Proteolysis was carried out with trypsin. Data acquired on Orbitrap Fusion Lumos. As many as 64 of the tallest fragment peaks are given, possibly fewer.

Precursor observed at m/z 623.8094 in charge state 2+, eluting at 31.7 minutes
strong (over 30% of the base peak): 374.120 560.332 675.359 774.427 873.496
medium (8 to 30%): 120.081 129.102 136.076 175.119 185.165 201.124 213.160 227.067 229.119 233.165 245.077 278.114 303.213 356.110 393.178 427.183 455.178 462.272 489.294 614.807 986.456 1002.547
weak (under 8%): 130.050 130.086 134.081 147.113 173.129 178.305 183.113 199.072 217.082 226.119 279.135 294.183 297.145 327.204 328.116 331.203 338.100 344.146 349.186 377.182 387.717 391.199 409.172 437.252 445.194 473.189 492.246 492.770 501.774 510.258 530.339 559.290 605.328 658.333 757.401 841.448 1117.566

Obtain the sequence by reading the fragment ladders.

With m/z 623.8094 and charge 2+, the precursor has a neutral mass of 1245.604 Da.

y ladder as read from the C-terminus, with water plus a proton (19.018) as the base:
y1 175.119: +156.101 = R
y2 303.213: +128.094 = K
y3 489.294: +186.081 = W
y4 560.332: +71.038 = A
y5 675.359: +115.027 = D
y6 774.427: +99.068 = V
y7 873.496: +99.069 = V
y8 1002.547: +129.051 = E
y9 1117.566: +115.019 = D
From the final y ion to the full peptide (MH+): 129.05 = E

In the b series, reading runs from the N-terminus and begins at a proton (1.007):
b2 245.077: +244.070 = a gap, perhaps D + E, or M(+15.99) + P
b3 374.120: +129.043 = E
b4 473.189: +99.069 = V

The match is EDEVVDAWKR (calculated mass 1245.599 Da).

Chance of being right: 99%
Fragment matches: {"175.119": "y1", "201.124": "internal-EV-CO", "217.082": "a2", "227.067": "b2-H2O", "229.119": "internal-EV", "245.077": "b2", "303.213": "y2", "344.146": "internal-DEV", "356.110": "b3-H2O", "374.120": "b3", "387.717": "y6^2+", "437.252": "y7^2+", "445.194": "a4", "455.178": "b4-H2O", "473.189": "b4", "489.294": "y3", "492.770": "y8-H2O^2+", "501.774": "y8^2+", "559.290": "y9^2+", "560.332": "y4", "614.807": "prec-H2O^2+", "658.333": "y5-NH3", "675.359": "y5", "757.401": "y6-NH3", "774.427": "y6", "873.496": "y7", "1002.547": "y8", "1117.566": "y9"}